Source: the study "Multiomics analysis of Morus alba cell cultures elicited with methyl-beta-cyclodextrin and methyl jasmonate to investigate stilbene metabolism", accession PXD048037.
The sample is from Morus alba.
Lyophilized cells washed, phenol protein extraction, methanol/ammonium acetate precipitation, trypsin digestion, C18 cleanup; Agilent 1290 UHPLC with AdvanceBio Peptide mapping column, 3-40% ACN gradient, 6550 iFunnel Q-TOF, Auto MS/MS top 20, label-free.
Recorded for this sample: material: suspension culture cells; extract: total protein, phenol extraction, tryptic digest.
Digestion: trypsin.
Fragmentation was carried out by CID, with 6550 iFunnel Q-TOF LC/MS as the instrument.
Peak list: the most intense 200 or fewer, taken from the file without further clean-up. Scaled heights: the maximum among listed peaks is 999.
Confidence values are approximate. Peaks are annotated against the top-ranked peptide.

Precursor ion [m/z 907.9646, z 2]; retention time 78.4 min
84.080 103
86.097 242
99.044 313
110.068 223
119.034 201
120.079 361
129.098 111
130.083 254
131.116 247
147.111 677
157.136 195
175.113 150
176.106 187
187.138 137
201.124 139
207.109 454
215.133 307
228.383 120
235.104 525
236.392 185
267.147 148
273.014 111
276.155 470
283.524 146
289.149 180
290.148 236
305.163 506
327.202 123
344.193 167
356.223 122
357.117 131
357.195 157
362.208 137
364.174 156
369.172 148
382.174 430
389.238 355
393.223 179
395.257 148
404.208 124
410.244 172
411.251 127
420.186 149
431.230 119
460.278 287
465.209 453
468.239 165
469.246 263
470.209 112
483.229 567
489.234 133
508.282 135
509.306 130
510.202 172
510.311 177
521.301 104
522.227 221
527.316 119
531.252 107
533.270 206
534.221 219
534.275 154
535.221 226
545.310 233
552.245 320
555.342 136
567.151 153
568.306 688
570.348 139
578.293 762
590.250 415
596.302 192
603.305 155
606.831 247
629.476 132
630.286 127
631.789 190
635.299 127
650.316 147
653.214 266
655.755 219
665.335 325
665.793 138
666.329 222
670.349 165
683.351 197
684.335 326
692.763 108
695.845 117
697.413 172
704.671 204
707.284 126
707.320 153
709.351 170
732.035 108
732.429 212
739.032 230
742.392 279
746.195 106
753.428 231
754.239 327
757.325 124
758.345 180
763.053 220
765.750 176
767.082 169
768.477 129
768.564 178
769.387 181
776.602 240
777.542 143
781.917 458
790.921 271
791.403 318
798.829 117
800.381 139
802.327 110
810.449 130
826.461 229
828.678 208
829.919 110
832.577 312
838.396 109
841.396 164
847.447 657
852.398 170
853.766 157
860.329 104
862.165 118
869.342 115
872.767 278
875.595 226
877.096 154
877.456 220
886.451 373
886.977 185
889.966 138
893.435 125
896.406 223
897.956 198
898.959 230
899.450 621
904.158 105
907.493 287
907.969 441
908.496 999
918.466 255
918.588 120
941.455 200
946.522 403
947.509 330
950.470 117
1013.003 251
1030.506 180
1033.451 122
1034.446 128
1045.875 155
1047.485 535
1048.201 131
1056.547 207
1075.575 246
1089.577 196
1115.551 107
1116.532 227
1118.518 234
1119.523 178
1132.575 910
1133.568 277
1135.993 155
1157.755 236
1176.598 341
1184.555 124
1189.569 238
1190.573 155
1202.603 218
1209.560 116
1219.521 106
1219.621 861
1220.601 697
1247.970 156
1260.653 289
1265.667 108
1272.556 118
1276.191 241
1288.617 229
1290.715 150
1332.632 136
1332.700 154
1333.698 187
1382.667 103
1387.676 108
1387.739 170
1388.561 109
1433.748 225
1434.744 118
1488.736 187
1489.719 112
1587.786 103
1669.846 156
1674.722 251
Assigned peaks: 1132.575 = y10 | 1219.621 = y11 | 578.293 = b5-H2O | 147.111 = y1 | 847.447 = y7 | 899.450 = prec-NH3 2+ | 483.229 = b4 | 235.104 = b2 | 276.155 = y2 | 781.917 = y14-H2O 2+ | 207.109 = a2 | 465.209 = b4-H2O | 382.174 = b3 | 946.522 = y8 | 120.079 = imm. F | 389.238 = y3 | 665.335 = b6-H2O | 460.278 = y4 | 790.921 = y14 2+ | 1075.575 = y9 | 86.097 = imm. L/I | 898.959 = prec-H2O 2+ | 1433.748 = y13 | 1202.603 = y11-NH3 | 732.429 = y6 | 683.351 = b6 | 596.302 = b5 | 1333.698 = y12 isotope | 344.193 = TK(+43.01)A internal | 1332.700 = y12 | 362.208 = FTL internal | 1184.555 = b11 | 1434.744 = y13 isotope | 950.470 = b9-H2O | 1115.551 = y10-NH3 | 84.080 = imm. K-NH3
ID: SFFTLSGEVDTK(+43.01)AIEK - good, 90%
Modifications: carbamylation on K12 | Chemical formula: C81H127N19O28 | Theoretical neutral mass: 1813.9098 Da | Share of listed intensity explained: 28% | Bonds covered: 14 of 15 | From protein: Mitochondrial outer membrane protein porin of 34 kDa (L484_001516, W9QZM5) | Precursor neutral mass: 1813.915 Da | Residues the ladder does not order: S1-F2